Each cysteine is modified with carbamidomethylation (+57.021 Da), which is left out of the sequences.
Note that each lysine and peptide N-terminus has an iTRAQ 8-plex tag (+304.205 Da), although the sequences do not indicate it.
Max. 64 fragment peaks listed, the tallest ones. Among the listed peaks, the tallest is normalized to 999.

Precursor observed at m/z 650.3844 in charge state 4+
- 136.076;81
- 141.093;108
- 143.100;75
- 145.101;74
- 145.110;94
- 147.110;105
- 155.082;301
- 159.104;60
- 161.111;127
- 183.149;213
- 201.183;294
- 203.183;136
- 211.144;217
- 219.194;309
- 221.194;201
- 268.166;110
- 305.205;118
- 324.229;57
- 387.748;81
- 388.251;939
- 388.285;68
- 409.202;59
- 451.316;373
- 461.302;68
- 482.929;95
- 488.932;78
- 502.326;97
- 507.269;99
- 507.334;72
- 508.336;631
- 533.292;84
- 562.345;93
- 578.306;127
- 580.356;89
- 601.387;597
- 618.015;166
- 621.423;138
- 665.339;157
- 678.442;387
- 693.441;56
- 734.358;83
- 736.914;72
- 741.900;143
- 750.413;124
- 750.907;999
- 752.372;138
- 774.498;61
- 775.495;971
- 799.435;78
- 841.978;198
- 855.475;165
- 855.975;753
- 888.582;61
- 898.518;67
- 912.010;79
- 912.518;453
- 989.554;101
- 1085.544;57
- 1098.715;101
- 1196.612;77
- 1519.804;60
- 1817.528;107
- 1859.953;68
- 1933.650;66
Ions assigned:
451.316 → y1 +K
508.336 → y2 +G
621.423 → y3 +I
678.442 → y4 +G
775.495 → y5 +P
388.251 → y5 2+
888.582 → y6 +I
1098.715 → y8 +PI
507.269 → b2 +SD
578.306 → b3 +A
665.339 → b4 +S
752.372 → b5 +S
750.907 → b9 2+
799.435 → b10 2+ +P
855.975 → b11 2+ +I
912.518 → b12 2+ +I
989.554 → b14 2+ +PG
734.358 → b5-H2O
741.900 → b9-H2O 2+
155.082 → int. PG
183.149 → int. PI-CO
211.144 → int. PI
268.166 → int. IPG
324.229 → int. PII
Candidate: SDASSTQSKPIIPGIGK
Conf.: 99%
Mods: only the fixed ones
Formula: C93[13C]21H196N29[15N]3O35
Precursor error: -2.7 ppm
Intensity explained: 62%
Neutral mass: 2597.508 Da
Residues whose order the peaks leave open: S1-D2, T6-K9

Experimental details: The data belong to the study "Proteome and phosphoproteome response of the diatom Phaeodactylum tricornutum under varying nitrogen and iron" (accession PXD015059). Taxonomy: Phaeodactylum tricornutum. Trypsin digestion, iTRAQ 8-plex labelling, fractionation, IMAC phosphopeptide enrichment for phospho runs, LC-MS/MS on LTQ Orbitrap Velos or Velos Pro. Sample details: material: cells; fraction: fraction 3. MS/MS acquired on LTQ Orbitrap Velos.